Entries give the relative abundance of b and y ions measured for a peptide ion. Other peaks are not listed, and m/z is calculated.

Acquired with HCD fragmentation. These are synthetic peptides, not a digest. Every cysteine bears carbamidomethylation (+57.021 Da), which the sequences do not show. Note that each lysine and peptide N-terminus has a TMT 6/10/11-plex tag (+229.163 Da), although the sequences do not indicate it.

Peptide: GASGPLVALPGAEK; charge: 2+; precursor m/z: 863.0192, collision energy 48
287.1917|48 = b1
358.2288|50 = b2
376.2757|46 = y1
445.2608|59 = b3
502.2823|88 = b4
505.3183|15 = y2
576.3555|6 = y3
599.3350|29 = b5
633.3769|14 = y4
712.4191|100 = b6
730.4297|51 = y5
811.4875|55 = b7
843.5137|6 = y6
882.5247|26 = b8
995.6087|3 = b9

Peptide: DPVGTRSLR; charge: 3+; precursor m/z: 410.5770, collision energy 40
175.1190|52 = y1
288.2030|4 = y2
316.6956|1 = y5 2+
345.1971|100 = b1
375.2350|13 = y3
394.7405|4 = y7 2+
428.2479|4 = b6 2+
442.2499|33 = b2
443.2669|66 = y8 2+
471.7639|2 = b7 2+
541.3184|6 = b3
598.3398|9 = b4
632.3839|2 = y5
689.4053|2 = y6
699.3875|1 = b5
788.4737|2 = y7

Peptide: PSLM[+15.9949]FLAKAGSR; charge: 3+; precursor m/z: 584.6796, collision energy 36
175.1190|100 = y1
262.1510|6 = y2
319.1725|16 = y3
374.2374|9 = y5 2+
390.2096|28 = y4
409.7559|16 = y6 2+
414.2550|28 = b2
466.2979|19 = y7 2+
527.3391|62 = b3
539.8322|31 = y8 2+
669.8919|6 = y10 2+
674.3745|41 = b4
681.9146|47 = b8 2+
713.4079|19 = y11 2+
717.4332|12 = b9 2+
745.9439|16 = b10 2+
747.4675|19 = y5
789.4599|34 = b11 2+
818.5046|44 = y6
821.4429|31 = b5
931.5886|22 = y7
934.5269|6 = b6
1005.5640|6 = b7
1078.6571|19 = y8
1362.8219|3 = b8

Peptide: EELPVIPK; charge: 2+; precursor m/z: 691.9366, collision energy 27
359.2128|12 = b1
376.2757|3 = y1
473.3285|100 = y2
488.2554|34 = b2
586.4125|10 = y3
601.3395|60 = b3
685.4810|3 = y4
698.3922|3 = b4
782.5338|52 = y5
797.4606|17 = b5
895.6178|9 = y6
910.5447|36 = b6
1024.6604|4 = y7

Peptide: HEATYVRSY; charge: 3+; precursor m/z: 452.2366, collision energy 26
182.0812|8 = y1
184.1182|11 = b1 2+
248.6395|81 = b2 2+
269.1132|3 = y2
284.1581|77 = b3 2+
334.6819|19 = b4 2+
344.1767|8 = y5 2+
367.2291|69 = b1
394.7005|3 = y6 2+
416.2136|3 = b5 2+
425.2143|21 = y3
496.2717|49 = b2
524.2827|86 = y4
567.3088|38 = b3
668.3565|28 = b4
687.3461|100 = y5
788.3937|99 = y6
831.4199|3 = b5
859.4308|23 = y7
988.4734|3 = y8

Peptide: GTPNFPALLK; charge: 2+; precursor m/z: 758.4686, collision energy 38
287.1917|27 = b1
376.2757|64 = y1
385.7705|4 = y5 2+
388.2393|80 = b2
459.3047|2 = y6 2+
489.3598|37 = y2
564.8525|3 = y8 2+
599.3350|38 = b4
602.4438|20 = y3
673.4810|9 = y4
746.4034|43 = b5
770.5338|100 = y5
843.4562|3 = b6
914.4933|18 = b7
917.6022|14 = y6
1027.5774|15 = b8
1031.6451|5 = y7
1128.6979|35 = y8
1140.6615|10 = b9
1229.7455|3 = y9

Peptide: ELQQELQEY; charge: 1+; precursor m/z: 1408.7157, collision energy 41
182.0812|2 = y1
359.2128|100 = b1
472.2969|49 = b2
600.3555|54 = b3
728.4140|30 = b4
857.4566|18 = b5
970.5406|2 = b6

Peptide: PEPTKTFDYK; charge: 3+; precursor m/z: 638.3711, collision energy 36
376.2757|38 = y1
456.2656|63 = b2
506.3156|15 = b5 2+
539.3391|100 = y2
553.3184|3 = b3
556.8394|7 = b6 2+
630.3737|20 = y6 2+
654.3660|18 = y3
680.8975|5 = y7 2+
687.8871|84 = b8 2+
729.4238|87 = y8 2+
793.9451|8 = y9 2+
801.4344|22 = y4
902.4821|16 = y5
1374.7670|5 = b8
1457.8405|4 = y8

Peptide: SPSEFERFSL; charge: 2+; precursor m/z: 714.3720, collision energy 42
132.1019|9 = y1
219.1339|22 = y2
317.2022|100 = b1
366.2024|4 = y3
501.2870|21 = b3
522.3035|35 = y4
531.7745|27 = b7 2+
605.3087|2 = b8 2+
630.3297|98 = b4
648.8247|8 = b9 2+
651.3461|6 = y5
777.3980|39 = b5
798.4145|22 = y6
906.4406|27 = b6
927.4570|7 = y7
1014.4891|10 = y8
1111.5419|45 = y9